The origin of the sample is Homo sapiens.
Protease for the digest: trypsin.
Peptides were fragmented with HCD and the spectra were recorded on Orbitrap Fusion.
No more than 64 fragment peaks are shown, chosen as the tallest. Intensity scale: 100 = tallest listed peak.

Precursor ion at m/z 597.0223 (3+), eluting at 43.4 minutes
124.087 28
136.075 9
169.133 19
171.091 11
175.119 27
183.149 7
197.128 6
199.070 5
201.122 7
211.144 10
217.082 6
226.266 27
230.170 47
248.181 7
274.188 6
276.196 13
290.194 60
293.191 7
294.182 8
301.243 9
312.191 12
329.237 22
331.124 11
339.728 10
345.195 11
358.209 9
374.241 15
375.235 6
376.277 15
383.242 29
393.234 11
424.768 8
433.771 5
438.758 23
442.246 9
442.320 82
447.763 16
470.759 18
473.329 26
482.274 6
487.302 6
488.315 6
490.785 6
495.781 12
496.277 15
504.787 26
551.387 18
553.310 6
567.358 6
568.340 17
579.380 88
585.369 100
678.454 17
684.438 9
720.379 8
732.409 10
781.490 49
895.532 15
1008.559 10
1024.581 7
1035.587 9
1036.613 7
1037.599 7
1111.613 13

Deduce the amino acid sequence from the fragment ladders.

Precursor m/z = 597.0223, charge = 3+, neutral mass = 1788.045 Da.

Take water plus a proton (19.018) as the start and read the y series from the C-terminus:
y1 175.119: +156.101 = R
y2 274.188: +99.069 = V
y3 375.235: +101.047 = T
y4 488.315: +113.080 = L/I
y5 585.369: +97.054 = P
y6 684.438: +99.069 = V
y7 781.490: +97.052 = P
y8 895.532: +114.042 = N
y9 1024.581: +129.049 = E
y10 1111.613: +87.032 = S
Interval from the last y ion to the full peptide (MH+): 677.44 = a stretch that the mass alone does not identify

The b series is read from the N-terminus and starts from a proton (1.007):
b1 329.237: +328.230 = V with the terminal +229.16
b2 442.320: +113.083 = L/I
b3 579.380: +137.060 = H
b4 678.454: +99.074 = V
b ion 1008.559: +330.105 = a stretch that the mass alone does not identify

[TMT6plex]-VLHVSENPVPLTVR matches; calculated mass 1788.046 Da. The mass differences alone cannot distinguish L from I.

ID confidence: very high
Ion assignments: int. PV-CO at 169.133; y1 at 175.119; int. PL-CO at 183.149; int. PV at 197.128; int. SE-H2O at 199.070; int. TV at 201.122; int. PL at 211.144; int. SE at 217.082; whole tag at 230.170; y2 at 274.188; b3^2 at 290.194; y5^2 at 293.191; int. PVP at 294.182; a1 at 301.243; int. PLT at 312.191; b1 at 329.237; int. SEN at 331.124; b4^2 at 339.728; y3-NH3 at 358.209; b5-H2O^2 at 374.241; y3 at 375.235; b5^2 at 383.242; b6-H2O^2 at 438.758; b2 at 442.320; b6^2 at 447.763; y4 at 488.315; b7-H2O^2 at 495.781; b7-NH3^2 at 496.277; b7^2 at 504.787; a3 at 551.387; b8^2 at 553.310; y5-H2O at 567.358; y5-NH3 at 568.340; b3 at 579.380; y5 at 585.369; b4 at 678.454; y6 at 684.438; y7 at 781.490; y8 at 895.532; b7 at 1008.559; y9 at 1024.581; y10 at 1111.613